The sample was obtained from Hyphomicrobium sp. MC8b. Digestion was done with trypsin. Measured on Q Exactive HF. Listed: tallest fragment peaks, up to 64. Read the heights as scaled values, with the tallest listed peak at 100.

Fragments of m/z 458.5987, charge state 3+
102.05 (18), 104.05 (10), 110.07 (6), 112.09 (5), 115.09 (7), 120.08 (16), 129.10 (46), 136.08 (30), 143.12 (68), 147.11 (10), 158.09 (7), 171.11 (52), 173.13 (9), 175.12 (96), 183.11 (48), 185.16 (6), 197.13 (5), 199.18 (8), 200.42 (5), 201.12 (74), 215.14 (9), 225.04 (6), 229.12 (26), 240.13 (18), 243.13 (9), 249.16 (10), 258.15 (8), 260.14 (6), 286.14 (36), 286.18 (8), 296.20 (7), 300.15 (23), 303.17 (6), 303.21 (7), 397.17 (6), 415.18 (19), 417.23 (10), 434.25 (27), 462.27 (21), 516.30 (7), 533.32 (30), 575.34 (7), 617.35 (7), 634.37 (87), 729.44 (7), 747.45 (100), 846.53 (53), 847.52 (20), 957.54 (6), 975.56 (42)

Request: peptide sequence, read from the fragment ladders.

The 3+ precursor at m/z 458.5987 corresponds to a neutral mass of 1372.774 Da.

y ions in order from the C-terminus, measured from water plus a proton (19.018):
y1 175.12: +156.10 = R
y2 303.21: +128.09 = K
y3 434.25: +131.04 = M
y4 533.32: +99.07 = V
y5 634.37: +101.05 = T
y6 747.45: +113.08 = L/I
y7 846.53: +99.08 = V
y8 975.56: +129.03 = E
MH+ - last y ion: 398.22 = an unread stretch

The b-ion series, read from the N-terminus, with a start of 1.007 (one proton):
b2 229.12: +228.11 = possibly D + L/I, or E + V, or M + P (order not shown)
b3 286.14: +57.02 = G

Given the precursor mass, the b ion at 286.14 and the y ion at 975.56 break bonds that are 113.09 apart: L/I

Sequence with mass gaps: {228.11}GLEVLTVMKR. Mass does not tell L from I, so L stands for either.

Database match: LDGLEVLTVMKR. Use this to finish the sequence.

LD weighs 228.111, for the gap of 228.11.
Calculated mass 1372.775 Da; observed 1372.774 Da.

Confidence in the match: 99%
Matched peaks: 747.45 (y6); 175.12 (y1); 634.37 (y5); 201.12 (a2); 143.12 (int. GL-CO); 846.53 (y7); 171.11 (int. GL); 975.56 (y8); 286.14 (b3); 533.32 (y4); 434.25 (y3); 229.12 (b2); 300.15 (int. GLE); 415.18 (int. DGLE); 102.05 (imm. E); 104.05 (imm. M); 417.23 (y3-NH3); 243.13 (int. LE); 215.14 (int. LT); 258.15 (a3); 286.18 (y2-NH3); 617.35 (y5-NH3); 303.21 (y2); 729.44 (y6-H2O); 158.09 (y1-NH3); 516.30 (y4-NH3); 260.14 (int. MK); 197.13 (int. LT-H2O); 112.09 (imm. R-NH3)